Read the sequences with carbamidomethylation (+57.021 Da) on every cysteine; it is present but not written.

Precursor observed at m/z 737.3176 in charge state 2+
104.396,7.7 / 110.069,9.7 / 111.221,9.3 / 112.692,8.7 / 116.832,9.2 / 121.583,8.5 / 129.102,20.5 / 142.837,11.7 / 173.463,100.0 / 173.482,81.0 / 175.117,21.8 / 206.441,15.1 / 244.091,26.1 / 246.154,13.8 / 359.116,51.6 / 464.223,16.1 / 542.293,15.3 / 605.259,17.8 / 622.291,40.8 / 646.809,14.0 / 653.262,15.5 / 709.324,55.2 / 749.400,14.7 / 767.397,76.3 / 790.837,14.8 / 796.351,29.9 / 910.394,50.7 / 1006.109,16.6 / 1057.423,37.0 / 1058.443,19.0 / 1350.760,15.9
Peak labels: 175.117 y1 +R | 246.154 y2 +A | 464.223 y4 +SM | 622.291 y6 +SA | 709.324 y7 +S | 796.351 y8 +S | 910.394 y9 +N | 1057.423 y10 +M[+15.9949] | 605.259 y6-NH3
Peptide matches:
1) LSSEM[+15.9949]NSSSASMAR	almost certain
Molecular formula: C55H96N18O25S2
Error: -2.0 ppm
Cleavages seen: 8 of 13
Observed mass: 1472.621 Da

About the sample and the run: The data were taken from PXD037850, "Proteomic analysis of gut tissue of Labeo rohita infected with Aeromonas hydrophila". Species of origin: Labeo rohita. Sample details: material: intestine tissue; treatment: vehicle (PBS injection); time: 48 hours post infection. Proteolysis: trypsin. MS/MS on Orbitrap Fusion, fragmentation by HCD.